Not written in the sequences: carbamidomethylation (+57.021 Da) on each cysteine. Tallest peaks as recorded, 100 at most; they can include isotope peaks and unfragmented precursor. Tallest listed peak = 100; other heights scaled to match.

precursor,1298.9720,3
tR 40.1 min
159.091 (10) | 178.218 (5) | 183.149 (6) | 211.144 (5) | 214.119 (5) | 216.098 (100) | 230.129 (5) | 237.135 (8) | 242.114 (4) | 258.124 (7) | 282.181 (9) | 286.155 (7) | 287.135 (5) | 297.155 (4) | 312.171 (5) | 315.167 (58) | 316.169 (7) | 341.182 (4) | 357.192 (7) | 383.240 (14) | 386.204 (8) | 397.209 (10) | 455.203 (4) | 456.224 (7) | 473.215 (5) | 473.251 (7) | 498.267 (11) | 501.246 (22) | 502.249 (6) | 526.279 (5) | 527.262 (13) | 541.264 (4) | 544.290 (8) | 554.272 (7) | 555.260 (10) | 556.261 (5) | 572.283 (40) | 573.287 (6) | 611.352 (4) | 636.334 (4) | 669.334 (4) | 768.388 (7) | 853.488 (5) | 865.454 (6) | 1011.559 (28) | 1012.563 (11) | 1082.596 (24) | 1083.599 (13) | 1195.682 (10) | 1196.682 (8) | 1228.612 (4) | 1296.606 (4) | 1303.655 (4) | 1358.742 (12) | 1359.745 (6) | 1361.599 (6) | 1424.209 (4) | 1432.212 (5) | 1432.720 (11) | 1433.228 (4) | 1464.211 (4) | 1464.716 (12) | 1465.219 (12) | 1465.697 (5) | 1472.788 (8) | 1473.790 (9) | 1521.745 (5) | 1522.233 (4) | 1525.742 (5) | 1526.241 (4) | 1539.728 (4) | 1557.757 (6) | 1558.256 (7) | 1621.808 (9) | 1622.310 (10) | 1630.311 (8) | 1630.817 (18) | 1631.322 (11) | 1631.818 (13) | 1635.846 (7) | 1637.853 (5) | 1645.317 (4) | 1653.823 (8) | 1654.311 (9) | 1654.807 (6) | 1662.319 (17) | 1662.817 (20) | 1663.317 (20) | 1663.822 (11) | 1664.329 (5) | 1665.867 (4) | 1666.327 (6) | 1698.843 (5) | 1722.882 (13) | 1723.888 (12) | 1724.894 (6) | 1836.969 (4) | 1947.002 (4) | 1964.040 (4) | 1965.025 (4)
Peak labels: 383.240 -> y3+; 498.267 -> y4+; 611.352 -> y5+; 853.488 -> y7+; 1011.559 -> y9+; 1082.596 -> y10+; 1195.682 -> y11+; 1358.742 -> y12+; 1472.788 -> y13+; 1635.846 -> y14+; 1722.882 -> y15+; 1964.040 -> y17+; 1464.211 -> y26++; 1662.319 -> y30++; 216.098 -> b2+; 315.167 -> b3+; 501.246 -> b4+; 572.283 -> b5+; 669.334 -> b6+; 1947.002 -> y17-NH3+; 1432.212 -> y26-CH4SO++; 1630.311 -> y30-CH4SO++; 297.155 -> b3-H2O+; 554.272 -> b5-H2O+; 555.260 -> b5-NH3+; 473.251 -> a4+; 544.290 -> a5+; 183.149 -> internal PL-CO; 211.144 -> internal PL; 214.119 -> internal NV; 230.129 -> internal WA-CO; 237.135 -> internal HV; 258.124 -> internal WA; 282.181 -> internal APL; 286.155 -> internal VW; 357.192 -> internal VWA; 397.209 -> internal PLAD; 541.264 -> internal PLADGS; 159.091 -> imm(W); 316.169 -> b3+ iso1; 502.249 -> b4+ iso1; 556.261 -> b5-NH3+ iso1; 573.287 -> b5+ iso1; 1012.563 -> y9+ iso1; 1083.599 -> y10+ iso1; 1196.682 -> y11+ iso1; 1359.745 -> y12+ iso1; 1432.720 -> y26-CH4SO++ iso1; 1433.228 -> y26-CH4SO++ iso2; 1464.716 -> y26++ iso1; 1465.219 -> y26++ iso2; 1473.790 -> y13+ iso1; 1630.817 -> y30-CH4SO++ iso1; 1631.322 -> y30-CH4SO++ iso2; 1631.818 -> y30-CH4SO++ iso3; 1662.817 -> y30++ iso1; 1663.317 -> y30++ iso2; 1663.822 -> y30++ iso3; 1723.888 -> y15+ iso1; 1724.894 -> y15+ iso2
Top hit: TNVWAPLADGSLNTTQM[Oxidation]DQLSYNYLAGTNKLDHVK [very strong]
Elemental formula: C170H264N46O57S; Intensity explained: 77%; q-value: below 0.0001; Protein match: YD repeat protein (Fjoh_0606, A5FMC0); Species: Flavobacterium johnsoniae; Measured neutral mass: 3893.894 Da; Residues whose order the peaks leave open: T1-N2, L7-D9, G10-D18, Q19-L20, G27-T28, N29-K30, H33-K35

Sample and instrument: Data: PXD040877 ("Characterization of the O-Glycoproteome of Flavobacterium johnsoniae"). Sample from Flavobacterium johnsoniae UW101. Sample conditions: strain: UW101; extract: SDS-PAGE gel bands, trypsin digest. Digestion protease: trypsin. Tandem mass spectra were obtained on Orbitrap Fusion Lumos.